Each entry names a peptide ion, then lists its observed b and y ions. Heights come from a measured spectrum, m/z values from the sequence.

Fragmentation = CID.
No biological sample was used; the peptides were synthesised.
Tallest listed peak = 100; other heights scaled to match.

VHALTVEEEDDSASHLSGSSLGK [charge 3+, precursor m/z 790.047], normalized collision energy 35
237.13: 8 <b2>
261.66: 2 <b5^2>
274.66: 2 <y6^2>
308.17: 9 <b3>
311.19: 2 <b6^2>
317.22: 1 <y3>
374.71: 3 <y8^2>
375.71: 2 <b7^2>
404.25: 3 <y4>
421.26: 5 <b4>
440.23: 3 <b8^2>
443.24: 4 <y9^2>
486.76: 4 <y10^2>
491.28: 2 <y5>
504.75: 10 <b9^2>
522.30: 4 <b5>
548.30: 5 <y6>
562.27: 2 <b10^2>
565.79: 6 <y12^2>
619.78: 3 <b11^2>
621.37: 6 <b6>
623.31: 9 <y13^2>
635.34: 13 <y7>
663.30: 4 <b12^2>
680.82: 5 <y14^2>
742.33: 5 <b14^2>
745.34: 13 <y15^2>
748.42: 12 <y8>
750.41: 6 <b7>
809.86: 4 <y16^2>
810.86: 5 <b15^2>
867.40: 18 <b16^2>
874.38: 8 <y17^2>
879.46: 4 <b8>
885.48: 8 <y9>
910.92: 4 <b17^2>
923.92: 10 <y18^2>
939.43: 3 <b18^2>
972.51: 6 <y10>
974.44: 38 <y19^2>
1008.50: 4 <b9>
1026.46: 2 <b20^2>
1030.98: 33 <y20^2>
1043.55: 3 <y11>
1066.50: 100 <y21^2>
1083.00: 3 <b21^2>
1111.51: 5 <b22^2>
1123.53: 4 <b10>
1130.58: 5 <y12>
1135.03: 2 <y22^2>
1238.55: 2 <b11>
1245.61: 2 <y13>
1489.68: 1 <y15>

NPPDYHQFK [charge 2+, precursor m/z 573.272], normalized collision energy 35
212.10: 4 <b2>
294.18: 2 <y2>
361.68: 4 <y5^2>
422.24: 2 <y3>
424.18: 2 <b4>
467.72: 57 <y7^2>
500.22: 1 <b8^2>
516.25: 100 <y8^2>
559.30: 4 <y4>
722.36: 5 <y5>
724.30: 2 <b6>
837.39: 4 <y6>
852.36: 3 <b7>
934.44: 41 <y7>
999.43: 3 <b8>

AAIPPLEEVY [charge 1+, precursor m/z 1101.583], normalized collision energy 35
563.36: 1 <b6>
692.40: 6 <b7>
821.44: 8 <b8>
846.42: 100 <y7>
920.51: 35 <b9>
959.51: 8 <y8>

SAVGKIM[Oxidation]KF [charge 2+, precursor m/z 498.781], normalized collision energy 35
159.08: 11 <b2>
166.09: 5 <y1>
258.14: 9 <b3>
277.65: 4 <y4^2>
278.68: 1 <b6^2>
294.18: 11 <y2>
315.17: 3 <b4>
341.70: 1 <y5^2>
370.21: 9 <y6^2>
416.24: 15 <b8^2>
419.75: 100 <y7^2>
441.22: 57 <y3>
443.26: 3 <b5>
455.26: 12 <y8^2>
554.30: 14 <y4>
556.35: 8 <b6>
682.40: 7 <y5>
703.38: 15 <b7>
739.42: 53 <y6>
831.48: 8 <b8>
838.49: 20 <y7>

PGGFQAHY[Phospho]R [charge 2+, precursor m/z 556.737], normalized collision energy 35
175.12: 4 <y1>
212.10: 6 <b3>
359.17: 7 <b4>
377.66: 1 <y5^2>
418.15: 20 <y2>
451.19: 4 <y6^2>
469.68: 5 <b8^2>
479.70: 25 <y7^2>
487.23: 8 <b5>
508.21: 100 <y8^2>
626.24: 32 <y4>
695.33: 15 <b7>
754.30: 2 <y5>
901.37: 4 <y6>
938.36: 5 <b8>
958.39: 4 <y7>
1015.41: 4 <y8>

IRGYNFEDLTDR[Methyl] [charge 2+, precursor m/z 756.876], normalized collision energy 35
270.19: 4 <b2>
304.16: 2 <y2>
405.21: 2 <y3>
440.72: 1 <b7^2>
490.28: 2 <b4>
518.29: 73 <y4>
554.77: 2 <b9^2>
593.77: 1 <y9^2>
604.32: 4 <b5>
605.30: 2 <b10^2>
622.28: 2 <y10^2>
633.32: 15 <y5>
662.81: 2 <b11^2>
700.33: 7 <y11^2>
751.39: 1 <b6>
762.36: 2 <y6>
880.43: 18 <b7>
909.43: 9 <y7>
995.46: 100 <b8>
1023.47: 8 <y8>
1108.54: 8 <b9>
1186.54: 3 <y9>
1209.59: 5 <b10>
1243.56: 31 <y10>
1324.62: 66 <b11>

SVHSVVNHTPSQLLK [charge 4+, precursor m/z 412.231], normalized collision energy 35
147.11: 6 <y1>
187.11: 12 <b2>
251.17: 6 <y4^2>
255.64: 19 <b5^2>
260.20: 19 <y2>
287.48: 6 <b8^3>
305.17: 9 <b6^2>
321.17: 84 <b9^3>
324.17: 6 <b3>
343.22: 22 <y6^2>
353.52: 6 <b10^3>
362.19: 6 <b7^2>
373.28: 94 <y3>
379.55: 16 <y10^3>
382.53: 22 <b11^3>
393.74: 28 <y7^2>
425.21: 6 <b12^3>
430.72: 16 <b8^2>
441.59: 6 <y12^3>
462.91: 6 <b13^3>
481.25: 100 <b9^2>
487.27: 41 <y13^3>
501.34: 28 <y4>
510.27: 59 <b5>
519.29: 50 <y9^2>
520.29: 28 <y14^3>
568.82: 59 <y10^2>
573.29: 56 <b11^2>
637.32: 34 <b12^2>
685.42: 44 <y6>
693.86: 9 <b13^2>

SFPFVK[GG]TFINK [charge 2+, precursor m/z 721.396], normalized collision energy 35
261.16: 1 <y2>
374.24: 1 <y3>
521.31: 3 <y4>
578.30: 2 <b5>
604.35: 100 <y9^2>
622.36: 5 <y5>
677.88: 1 <y10^2>
820.44: 2 <b6>
864.49: 7 <y6>
921.48: 1 <b7>
963.56: 4 <y7>
1068.55: 1 <b8>
1110.63: 2 <y8>
1181.64: 2 <b9>
1207.68: 4 <y9>
1295.68: 1 <b10>

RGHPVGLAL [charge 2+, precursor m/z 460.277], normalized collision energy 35
203.14: 8 <y2>
214.13: 1 <b2>
274.16: 3 <b5^2>
302.67: 17 <b6^2>
351.19: 17 <b3>
359.21: 58 <b7^2>
373.24: 3 <y4>
394.73: 100 <b8^2>
547.31: 13 <b5>
569.37: 12 <y6>
604.33: 5 <b6>
717.42: 13 <b7>
788.45: 4 <b8>

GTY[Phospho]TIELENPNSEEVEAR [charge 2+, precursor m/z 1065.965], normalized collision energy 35
375.20: 8 <y3>
402.11: 3 <b3>
474.27: 5 <y4>
503.15: 4 <b4>
603.31: 6 <y5>
616.24: 2 <b5>
637.29: 1 <y11^2>
732.35: 4 <y6>
745.28: 10 <b6>
758.35: 1 <y13^2>
819.38: 7 <y7>
858.36: 10 <b7>
865.42: 1 <y15^2>
933.43: 5 <y8>
986.93: 4 <y16^2>
987.41: 28 <b8>
1030.48: 100 <y9>
1037.45: 5 <y17^2>
1101.45: 26 <b9>
1144.52: 79 <y10>
1198.50: 2 <b10>
1273.57: 37 <y11>
1312.55: 5 <b11>
1386.65: 40 <y12>
1399.58: 3 <b12>
1515.69: 25 <y13>
1528.62: 4 <b13>
1628.78: 4 <y14>
1657.66: 3 <b14>
1729.82: 6 <y15>
1756.73: 5 <b15>
1885.77: 4 <b16>
1956.81: 2 <b17>